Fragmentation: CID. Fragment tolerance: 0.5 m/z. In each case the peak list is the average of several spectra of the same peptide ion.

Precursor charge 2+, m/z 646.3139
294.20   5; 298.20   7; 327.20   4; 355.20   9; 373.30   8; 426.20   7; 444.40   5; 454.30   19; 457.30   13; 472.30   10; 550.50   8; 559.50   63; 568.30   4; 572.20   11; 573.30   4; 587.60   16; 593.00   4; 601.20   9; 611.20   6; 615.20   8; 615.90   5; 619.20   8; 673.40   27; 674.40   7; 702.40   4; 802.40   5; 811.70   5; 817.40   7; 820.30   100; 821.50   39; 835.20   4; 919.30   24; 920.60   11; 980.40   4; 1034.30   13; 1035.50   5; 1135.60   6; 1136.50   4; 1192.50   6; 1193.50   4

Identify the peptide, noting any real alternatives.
{"VGTDVFTDYFK": "99%"}

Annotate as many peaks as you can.
y2 294.20, y3 457.30, y4 572.20, y5 673.40, y6 820.30, y7 919.30, y8 1034.30, y9 1135.60, y9^2 568.30, y10 1192.50, b4 373.30, b5 472.30, b6 619.20, b8 835.20, y6-18 802.40, y9-18^2 559.50, b4-18 355.20, b5-18 454.30, b6-18 601.20, b7-18 702.40, b8-18 817.40, b9-18 980.40, y4 13C 573.30, y5 13C 674.40, y8 13C 1035.50, y9 13C 1136.50, y10 13C 1193.50

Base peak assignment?
m/z 820.30 is y6: the last 6 residues (FTDYFK), charge 1+.

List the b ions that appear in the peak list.
b4, b5, b6 and b8.

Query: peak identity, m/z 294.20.
m/z 294.20 is identified as y2, representing the last 2 residues (FK), charge 1+.